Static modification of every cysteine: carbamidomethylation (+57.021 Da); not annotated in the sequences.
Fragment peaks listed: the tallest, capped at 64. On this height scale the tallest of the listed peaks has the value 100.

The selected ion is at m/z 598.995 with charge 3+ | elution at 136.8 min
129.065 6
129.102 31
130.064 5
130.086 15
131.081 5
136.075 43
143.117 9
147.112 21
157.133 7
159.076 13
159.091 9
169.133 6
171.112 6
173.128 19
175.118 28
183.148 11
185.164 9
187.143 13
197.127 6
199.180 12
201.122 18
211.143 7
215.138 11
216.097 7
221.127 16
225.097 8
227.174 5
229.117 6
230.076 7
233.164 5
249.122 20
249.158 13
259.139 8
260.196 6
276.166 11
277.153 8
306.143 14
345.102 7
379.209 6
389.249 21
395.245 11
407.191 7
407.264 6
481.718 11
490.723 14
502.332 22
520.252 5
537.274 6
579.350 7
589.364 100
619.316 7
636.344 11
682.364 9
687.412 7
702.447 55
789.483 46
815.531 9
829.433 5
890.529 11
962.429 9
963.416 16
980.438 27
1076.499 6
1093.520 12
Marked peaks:
internal SA-CO	131.081
internal AV-CO	143.117
internal SA	159.076
internal AV	171.112
internal LS-CO	173.128
y1	175.118
internal LT-CO	187.143
internal LT-H2O	197.127
internal LL-CO	199.180
internal LS	201.122
internal LT	215.138
internal HS	225.097
internal LL	227.174
internal DL	229.117
internal ND	230.076
y2-NH3	259.139
y2	276.166
internal NDD	345.102
b3	379.209
y3	389.249
b9-H2O 2+	481.718
b9 2+	490.723
y4	502.332
b5-NH3	520.252
b5	537.274
y5	589.364
b6-NH3	619.316
b6	636.344
y6	702.447
y7	815.531
b9-H2O	962.429
b9-NH3	963.416
b9	980.438
b10-NH3	1076.499
b10	1093.520
Candidates: {"QLHSAVNDDLLSILTR": "very high, 99%"}
Modifications: none
Calculated monoisotopic mass: 1793.9636 Da
Matched intensity: 59%
Precursor neutral mass: 1793.963 Da

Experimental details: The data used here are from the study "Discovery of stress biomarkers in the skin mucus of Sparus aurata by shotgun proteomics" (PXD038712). This sample is of Sparus aurata origin. Recorded for this sample: material: skin mucus; treatment: hypoxia. The peptides result from digestion with trypsin. Data were collected on Q Exactive.